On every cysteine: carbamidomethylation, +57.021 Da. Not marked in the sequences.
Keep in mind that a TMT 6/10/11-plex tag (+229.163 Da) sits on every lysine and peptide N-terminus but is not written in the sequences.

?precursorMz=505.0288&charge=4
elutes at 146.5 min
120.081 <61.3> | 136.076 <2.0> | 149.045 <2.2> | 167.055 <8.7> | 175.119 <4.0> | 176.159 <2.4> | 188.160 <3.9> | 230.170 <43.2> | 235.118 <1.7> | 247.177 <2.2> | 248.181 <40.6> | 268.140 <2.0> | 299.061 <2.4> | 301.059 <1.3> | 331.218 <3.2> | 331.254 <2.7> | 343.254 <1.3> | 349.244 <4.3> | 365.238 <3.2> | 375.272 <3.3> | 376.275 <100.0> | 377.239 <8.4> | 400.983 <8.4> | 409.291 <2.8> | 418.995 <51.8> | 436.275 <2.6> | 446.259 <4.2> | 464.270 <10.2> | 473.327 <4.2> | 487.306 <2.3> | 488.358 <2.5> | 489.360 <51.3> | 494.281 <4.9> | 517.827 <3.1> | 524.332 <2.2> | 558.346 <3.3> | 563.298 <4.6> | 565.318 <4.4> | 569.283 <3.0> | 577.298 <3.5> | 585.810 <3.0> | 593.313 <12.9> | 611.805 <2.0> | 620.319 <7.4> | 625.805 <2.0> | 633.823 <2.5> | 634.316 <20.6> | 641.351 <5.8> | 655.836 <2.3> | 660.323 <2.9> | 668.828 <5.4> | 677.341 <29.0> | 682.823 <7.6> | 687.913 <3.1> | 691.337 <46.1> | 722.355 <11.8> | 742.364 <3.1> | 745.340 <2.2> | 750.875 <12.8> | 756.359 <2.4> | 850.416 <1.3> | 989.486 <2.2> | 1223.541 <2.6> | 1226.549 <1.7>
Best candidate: FSEEQRFNNFLK, 0.99
Matched intensity: 60% | Backbone bonds with an ion: 10 of 11 | Species: Homo sapiens | Observed mass: 2016.086 Da | Residues whose order the peaks leave open: R6-F7
Fragment ions: y1 at 376.275, imm F at 120.081, y2 at 489.360, b9²⁺ at 691.337, tag ion at 230.170, b8²⁺ at 634.316, b3 at 593.313, b4 at 722.355, b2 at 464.270, b1 at 377.239, b9-NH3²⁺ at 682.823, a3 at 565.318, a1 at 349.244, b2-H2O at 446.259, b7²⁺ at 577.298, a2 at 436.275, b10-NH3²⁺ at 756.359, b6-NH3 at 989.486, b8-NH3²⁺ at 625.805, b5 at 850.416

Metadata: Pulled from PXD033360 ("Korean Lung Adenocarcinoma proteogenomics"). The sample under study is from Homo sapiens. Digestion: trypsin. Mass spectrometer: Q Exactive. Fragmentation method: HCD.